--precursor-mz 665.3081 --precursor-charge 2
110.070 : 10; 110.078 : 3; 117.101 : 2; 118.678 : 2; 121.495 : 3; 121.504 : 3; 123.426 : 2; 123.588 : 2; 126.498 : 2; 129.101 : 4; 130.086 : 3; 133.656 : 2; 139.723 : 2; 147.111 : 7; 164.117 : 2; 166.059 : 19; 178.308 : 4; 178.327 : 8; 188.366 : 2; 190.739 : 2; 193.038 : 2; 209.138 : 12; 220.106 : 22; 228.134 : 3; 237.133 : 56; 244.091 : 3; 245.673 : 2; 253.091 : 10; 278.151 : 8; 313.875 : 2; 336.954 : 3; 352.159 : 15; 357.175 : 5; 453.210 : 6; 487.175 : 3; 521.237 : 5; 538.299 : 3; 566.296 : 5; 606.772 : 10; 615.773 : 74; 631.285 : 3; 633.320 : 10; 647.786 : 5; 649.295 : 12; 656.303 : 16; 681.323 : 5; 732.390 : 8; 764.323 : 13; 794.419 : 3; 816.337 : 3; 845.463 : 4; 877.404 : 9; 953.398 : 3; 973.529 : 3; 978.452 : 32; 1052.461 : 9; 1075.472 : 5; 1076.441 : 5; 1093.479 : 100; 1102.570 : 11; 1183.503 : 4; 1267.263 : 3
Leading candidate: VHDTLDQNEMK (very strong)
Modifications: none
Mass error: -1.1 ppm
Cleavages seen: 9 of 10
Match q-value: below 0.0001
Residues the ladder does not order: N8-E9
Labelled peaks: 1093.48: y9, 615.77: y10++, 237.13: b2, 978.45: y8, 656.30: precursor-H2O++, 352.16: b3, 764.32: y6, 209.14: a2, 649.30: y5, 110.07: imm(H), 606.77: y10-H2O++, 253.09: int. HD, 1052.46: b9, 877.40: y7, 278.15: y2, 147.11: y1, 453.21: b4, 521.24: y4, 566.30: b5, 1075.47: y9-H2O, 357.18: int. LDQ, 1076.44: y9-NH3, 681.32: b6, 129.10: y1-H2O, 1183.50: b10, 244.09: int. DQ, 130.09: y1-NH3, 538.30: a5, 631.29: y5-H2O, 487.18: int. DQNE

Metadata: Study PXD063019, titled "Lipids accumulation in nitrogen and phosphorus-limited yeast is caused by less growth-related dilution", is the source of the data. The study's record names Yarrowia lipolytica and Rhodotorula toruloides. The sample: strain: IFO0880; material: cells; method: label-free data-dependent acquisition, Orbitrap Fusion Lumos. Digestion enzyme: trypsin. Peptides were fragmented with HCD.